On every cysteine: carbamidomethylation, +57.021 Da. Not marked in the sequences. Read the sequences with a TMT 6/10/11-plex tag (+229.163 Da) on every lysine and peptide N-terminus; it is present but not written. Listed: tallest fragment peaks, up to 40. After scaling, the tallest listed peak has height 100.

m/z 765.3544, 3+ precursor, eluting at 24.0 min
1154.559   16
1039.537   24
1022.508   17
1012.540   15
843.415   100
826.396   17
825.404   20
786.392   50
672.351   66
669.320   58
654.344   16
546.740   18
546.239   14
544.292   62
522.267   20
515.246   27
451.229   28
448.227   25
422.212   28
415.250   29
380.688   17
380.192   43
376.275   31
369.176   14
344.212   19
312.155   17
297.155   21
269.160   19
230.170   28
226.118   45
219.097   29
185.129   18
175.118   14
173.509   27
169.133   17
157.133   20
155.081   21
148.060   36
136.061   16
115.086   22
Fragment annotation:
m/z 148.060: y1 +E
m/z 219.097: y2 +A
m/z 515.246: y5 +PQA
m/z 669.320: y7 +PG
m/z 344.212: b1 +N
m/z 415.250: b2 +A
m/z 544.292: b3 +E
m/z 672.351: b4 +Q
m/z 786.392: b5 +N
m/z 843.415: b6 +G
m/z 1039.537: b8 +PV
m/z 1154.559: b9 +D
m/z 654.344: b4-H2O
m/z 825.404: b6-H2O
m/z 826.396: b6-NH3
m/z 1022.508: b8-NH3
m/z 155.081: internal-GP
m/z 226.118: internal-PQ
m/z 297.155: internal-PQA
m/z 312.155: internal-PVD
m/z 369.176: internal-GPVD
m/z 380.192: internal-PGPQ
m/z 451.229: internal-PGPQA
m/z 522.267: internal-PGPQAA
m/z 230.170: whole tag
Peptide matches: {"NAEQNGPVDGQGDNPGPQAAE": "99%"}
Modifications: only the fixed ones
Molecular formula: C90[13C]4H145N28[15N]O38
Calculated mass: 2293.0410 Da
Precursor error: +0.2 ppm
Matched intensity: 73%
Bonds covered: 12 of 20
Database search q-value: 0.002
Source protein: Heat shock 70 kDa protein 4 (HSPA4, P34932)
Position in protein: 799-819
Species: Homo sapiens
Observed mass: 2293.041 Da
Order not fixed by the main ion series: P7-V8, G10-N14, P15-G16, P17-A19

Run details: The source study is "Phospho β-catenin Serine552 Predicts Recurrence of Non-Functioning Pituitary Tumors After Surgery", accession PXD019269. The sample material stems from Homo sapiens. Conditions of this sample: material: pituitary tumour tissue; clinical group: non-functioning pituitary tumour; extract: TiO2 phosphopeptide enrichment; tmt channels: non-invasive/non-recurrent (126), invasive (127, 129), recurrent (130); fraction: bRPLC fraction 10. Proteolytic enzyme: trypsin. The fragmentation method was HCD, and the measurements were made on LTQ Orbitrap.